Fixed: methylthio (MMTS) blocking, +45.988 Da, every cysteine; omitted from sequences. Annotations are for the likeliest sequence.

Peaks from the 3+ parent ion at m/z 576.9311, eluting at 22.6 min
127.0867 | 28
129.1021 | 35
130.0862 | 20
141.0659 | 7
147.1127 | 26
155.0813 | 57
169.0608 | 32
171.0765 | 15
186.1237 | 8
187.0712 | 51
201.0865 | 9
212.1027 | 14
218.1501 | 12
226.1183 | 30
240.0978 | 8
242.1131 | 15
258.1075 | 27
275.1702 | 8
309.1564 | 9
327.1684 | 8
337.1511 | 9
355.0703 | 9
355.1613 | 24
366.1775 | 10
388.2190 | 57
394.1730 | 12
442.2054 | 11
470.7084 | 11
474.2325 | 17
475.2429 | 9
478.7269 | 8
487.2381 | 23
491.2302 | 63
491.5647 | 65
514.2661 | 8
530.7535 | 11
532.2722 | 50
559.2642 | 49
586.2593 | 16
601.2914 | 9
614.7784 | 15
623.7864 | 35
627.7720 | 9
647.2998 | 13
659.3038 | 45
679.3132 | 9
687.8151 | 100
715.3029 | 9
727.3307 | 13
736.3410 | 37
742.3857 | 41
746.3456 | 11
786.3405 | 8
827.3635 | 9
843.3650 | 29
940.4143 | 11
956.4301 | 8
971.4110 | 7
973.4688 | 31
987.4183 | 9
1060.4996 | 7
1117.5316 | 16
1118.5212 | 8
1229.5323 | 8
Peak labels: {"y(1)": 147.11, "y(2)": 218.15, "y(3)": 275.17, "y(4)": 388.22, "y(6)": 532.27, "y(7)": 647.30, "y(10)": 973.47, "y(10)^2": 487.24, "y(11)": 1060.50, "y(11)^2": 530.75, "y(12)": 1117.53, "y(12)^2": 559.26, "y(13)^2": 623.79, "y(14)^2": 659.30, "y(15)^2": 687.82, "y(16)^2": 736.34, "y(16)^3": 491.23, "b(2)": 187.07, "b(3)": 258.11, "b(4)": 355.16, "b(14)^2": 627.77, "y(1)-H2O": 129.10, "y(1)-NH3": 130.09, "y(6)-H2O": 514.27, "y(10)-NH3^2": 478.73, "y(13)-NH3": 1229.53, "y(13)-H2O^2": 614.78, "y(16)-H2O^2": 727.33, "b(2)-H2O": 169.06, "b(3)-H2O": 240.10, "b(4)-H2O": 337.15, "b(5)-H2O": 394.17, "a(4)": 327.17, "internal-PG-CO": 127.09, "internal-PG": 155.08, "internal-P(+15.99)G": 171.08, "internal-AE": 201.09, "internal-GAP": 226.12, "internal-P(+15.99)GA": 242.11, "internal-P(+15.99)GRD": 442.21, "internal-P(+15.99)GRDGS": 586.26, "y(16)^3 isotope": 491.56}
Peptide call: EGAPGAEGSP(+15.99)GRDGSP(+15.99)GAK - moderate

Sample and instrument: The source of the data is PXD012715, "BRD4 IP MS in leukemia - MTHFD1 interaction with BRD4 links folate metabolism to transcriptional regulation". Species sampled: Homo sapiens. Peptides were produced with trypsin as the protease. Fragment spectra were generated by HCD and measured on Q Exactive.